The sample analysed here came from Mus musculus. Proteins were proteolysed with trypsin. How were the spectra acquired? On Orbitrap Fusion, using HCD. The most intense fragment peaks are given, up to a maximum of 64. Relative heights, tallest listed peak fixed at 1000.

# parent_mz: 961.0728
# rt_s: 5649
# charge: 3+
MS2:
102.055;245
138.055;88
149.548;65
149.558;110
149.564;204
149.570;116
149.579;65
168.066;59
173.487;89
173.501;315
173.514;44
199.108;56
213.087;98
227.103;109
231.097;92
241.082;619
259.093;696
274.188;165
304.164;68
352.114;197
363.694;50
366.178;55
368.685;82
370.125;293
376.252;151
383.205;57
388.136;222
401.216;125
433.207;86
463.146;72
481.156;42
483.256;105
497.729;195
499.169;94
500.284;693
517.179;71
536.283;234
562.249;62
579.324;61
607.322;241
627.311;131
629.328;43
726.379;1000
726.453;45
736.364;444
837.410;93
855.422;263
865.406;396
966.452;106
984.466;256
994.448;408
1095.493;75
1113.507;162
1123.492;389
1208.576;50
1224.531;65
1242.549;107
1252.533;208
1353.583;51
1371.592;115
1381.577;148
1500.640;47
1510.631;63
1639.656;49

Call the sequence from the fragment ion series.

The precursor sits at m/z 961.0728 with charge 3+, so the neutral mass is 2880.197 Da.

y ions, from the C-terminus, starting at water plus a proton (19.018):
y2 274.188: +255.170 = a gap that could be R + V
y4 500.284: +226.096 = a gap that could be E + P
y5 629.328: +129.044 = E
y6 726.379: +97.051 = P
y7 855.422: +129.043 = E
y8 984.466: +129.044 = E
y9 1113.507: +129.041 = E
y10 1242.549: +129.042 = E
y11 1371.592: +129.043 = E
y12 1500.640: +129.048 = E
Mass difference, last y ion to MH+: 1380.56 = a gap, not read here

Starting from a proton (1.007), the b series reads from the N-terminus:
b1 376.252: +375.245 = A with the terminal +304.21
b2 536.283: +160.031 = C(+57.02)
b3 607.322: +71.039 = A
b4 736.364: +129.042 = E
b5 865.406: +129.042 = E
b6 994.448: +129.042 = E
b7 1123.492: +129.044 = E
b8 1252.533: +129.041 = E
b9 1381.577: +129.044 = E
b10 1510.631: +129.054 = E
b11 1639.656: +129.025 = E

So far the sequence reads [TMTpro]-AC[Carbamidomethyl]AEEEEEEEEEEEEPE<226.096><255.170>, with masses in place of the unread parts.

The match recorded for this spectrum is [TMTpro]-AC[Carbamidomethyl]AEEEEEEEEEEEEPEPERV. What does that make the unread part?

- PE: calculated 226.095, observed 226.096
- RV: calculated 255.170, observed 255.170
The peptide's calculated mass is 2880.194 Da.

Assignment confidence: 0.99
Assignments: y6 726.38, EE internal 259.09, y4 500.28, EE-H2O internal 241.08, b4 736.36, b6 994.45, b5 865.41, b7 1123.49, EEE-H2O internal 370.13, y7 855.42, y8 984.47, Imm-E 102.06, b3 607.32, b2 536.28, EEE internal 388.14, b8 1252.53, y2 274.19, y9 1113.51, b1 376.25, b9 1381.58, y11 1371.59, EP internal 227.10, y10 1242.55, y8-H2O 966.45, y4-NH3 483.26, y7-H2O 837.41, EE-CO internal 231.10, y9-H2O 1095.49, EEEE internal 517.18, y10-H2O 1224.53, b10 1510.63, a3 579.32, PER internal 383.21, EP-CO internal 199.11, y11-H2O 1353.58, y6++ 363.69, b11 1639.66, y12 1500.64, y5 629.33